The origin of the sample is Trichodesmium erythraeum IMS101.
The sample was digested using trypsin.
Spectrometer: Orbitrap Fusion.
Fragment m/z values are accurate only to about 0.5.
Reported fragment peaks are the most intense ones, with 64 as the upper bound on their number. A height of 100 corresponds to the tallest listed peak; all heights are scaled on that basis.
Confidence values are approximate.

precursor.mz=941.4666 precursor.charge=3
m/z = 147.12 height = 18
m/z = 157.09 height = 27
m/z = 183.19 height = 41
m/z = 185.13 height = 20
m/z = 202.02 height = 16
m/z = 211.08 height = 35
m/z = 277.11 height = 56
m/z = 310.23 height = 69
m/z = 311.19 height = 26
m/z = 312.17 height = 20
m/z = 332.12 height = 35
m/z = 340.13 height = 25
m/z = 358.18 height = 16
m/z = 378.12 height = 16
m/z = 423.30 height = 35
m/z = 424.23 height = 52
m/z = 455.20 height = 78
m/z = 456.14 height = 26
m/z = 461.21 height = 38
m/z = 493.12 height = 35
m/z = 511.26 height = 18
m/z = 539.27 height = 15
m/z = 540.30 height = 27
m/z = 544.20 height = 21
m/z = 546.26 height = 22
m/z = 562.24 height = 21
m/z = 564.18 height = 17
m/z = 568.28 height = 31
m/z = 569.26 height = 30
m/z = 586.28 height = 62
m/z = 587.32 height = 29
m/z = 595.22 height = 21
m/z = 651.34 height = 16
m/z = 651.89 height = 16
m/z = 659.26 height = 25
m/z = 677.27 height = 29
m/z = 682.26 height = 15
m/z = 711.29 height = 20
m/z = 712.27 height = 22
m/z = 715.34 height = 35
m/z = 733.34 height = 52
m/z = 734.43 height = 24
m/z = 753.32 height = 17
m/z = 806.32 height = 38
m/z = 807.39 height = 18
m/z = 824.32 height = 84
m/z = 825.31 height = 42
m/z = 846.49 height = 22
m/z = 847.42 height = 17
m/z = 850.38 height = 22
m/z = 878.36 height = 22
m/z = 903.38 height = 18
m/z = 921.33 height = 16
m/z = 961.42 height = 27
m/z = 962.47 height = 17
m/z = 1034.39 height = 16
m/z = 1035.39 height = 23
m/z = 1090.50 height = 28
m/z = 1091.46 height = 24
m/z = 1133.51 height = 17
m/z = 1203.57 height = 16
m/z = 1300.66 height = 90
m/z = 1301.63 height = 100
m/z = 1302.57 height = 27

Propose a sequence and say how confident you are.
AIM(+15.99)ETDFPIVNSSTPLEDIFYLYK (99%)

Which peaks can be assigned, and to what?
y1 = 147.12, a2 = 157.09, b2 = 185.13, y2 = 310.23, b3 = 332.12, y3 = 423.30, b4 = 461.21, b5-H2O = 544.20, b5 = 562.24, y4-H2O = 568.28, y4 = 586.28, y4+i = 587.32, b6 = 677.27, b13^2 = 711.29, y5-H2O = 715.34, y5 = 733.34, y5+i = 734.43, b7-H2O = 806.32, b7-H2O+i = 807.39, b7 = 824.32, b7+i = 825.31, y6 = 846.49, b8-H2O = 903.38, b8 = 921.33, y7 = 961.42, y7+i = 962.47, b9 = 1034.39, y8 = 1090.50, y8+i = 1091.46, b10 = 1133.51, y9 = 1203.57, y10 = 1300.66

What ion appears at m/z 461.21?
Assignment for m/z 461.21: b4, i.e. the first 4 residues (AIME), charge 1+.